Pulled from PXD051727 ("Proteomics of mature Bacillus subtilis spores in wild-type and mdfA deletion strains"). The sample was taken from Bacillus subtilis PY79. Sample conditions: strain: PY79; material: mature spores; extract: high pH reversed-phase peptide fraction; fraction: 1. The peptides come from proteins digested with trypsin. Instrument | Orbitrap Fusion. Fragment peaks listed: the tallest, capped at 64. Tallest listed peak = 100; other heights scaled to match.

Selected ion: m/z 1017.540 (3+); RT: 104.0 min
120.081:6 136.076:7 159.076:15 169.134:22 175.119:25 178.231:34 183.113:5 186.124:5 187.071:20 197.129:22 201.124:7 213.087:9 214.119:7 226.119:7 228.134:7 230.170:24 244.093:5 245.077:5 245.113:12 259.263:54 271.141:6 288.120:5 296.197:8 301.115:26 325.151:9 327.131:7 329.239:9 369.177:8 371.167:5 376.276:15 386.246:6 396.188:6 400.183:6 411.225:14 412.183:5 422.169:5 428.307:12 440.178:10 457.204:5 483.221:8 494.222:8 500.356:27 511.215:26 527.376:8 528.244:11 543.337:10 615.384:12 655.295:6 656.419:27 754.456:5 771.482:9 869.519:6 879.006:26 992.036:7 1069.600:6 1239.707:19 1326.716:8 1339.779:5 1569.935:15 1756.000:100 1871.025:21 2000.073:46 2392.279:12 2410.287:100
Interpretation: DANVGAIPVVDEDGETLVGIVTDRDLVLR (prob. 99%)
Modified residues: none
Calculated mass: 3049.5932 Da
Intensity explained: 65%
Backbone bonds with an ion: 14 of 28
Protein: Uncharacterized protein YlbB (ylbB, O34682)
Residues: 30-58
Taxon: Bacillus subtilis
Precursor neutral mass: 3049.598 Da
Fragment assignments: a2 = 159.076; int. PV-CO = 169.134; y1 = 175.119; int. VT-H2O = 183.113; int. NV-CO = 186.124; b2 = 187.071; int. PV = 197.129; int. VT = 201.124; int. NV = 214.119; int. VGA = 228.134; int. DE = 245.077; int. NVG = 271.141; int. GET = 288.120; int. PVV = 296.197; b3 = 301.115; y6++ = 386.246; b4 = 400.183; int. PVVD = 411.225; b5-NH3 = 440.178; b5 = 457.204; y4 = 500.356; b6-NH3 = 511.215; b6 = 528.244; y5 = 615.384; int. PVVDED = 655.295; y6-NH3 = 754.456; y6 = 771.482; y9-NH3 = 1069.600; y11-NH3 = 1239.707; y14 = 1569.935; y16 = 1756.000; y17 = 1871.025; y18 = 2000.073; y22-H2O = 2392.279; y22 = 2410.287